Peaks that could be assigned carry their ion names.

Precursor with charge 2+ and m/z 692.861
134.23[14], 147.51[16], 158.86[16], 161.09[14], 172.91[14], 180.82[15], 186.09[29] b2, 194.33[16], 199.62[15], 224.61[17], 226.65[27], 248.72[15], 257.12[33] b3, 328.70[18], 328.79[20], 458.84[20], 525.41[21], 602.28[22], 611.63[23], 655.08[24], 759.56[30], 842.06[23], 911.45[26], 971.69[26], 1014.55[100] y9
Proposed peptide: GQANPVEGDTLKR (prob. 90%)
Chemical formula: C57H97N19O21
Matched intensity: 27%
Backbone bonds with an ion: 3 of 12
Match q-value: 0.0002
Residues whose order the peaks leave open: G1-Q2, P5-R13

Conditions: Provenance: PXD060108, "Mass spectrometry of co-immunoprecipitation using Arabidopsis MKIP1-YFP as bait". Organism(s): Arabidopsis thaliana. The digesting enzyme was trypsin. Data acquired on Q Exactive. The peak lists were processed by MaxQuant, which moves fragments of known charge to their 1+ m/z.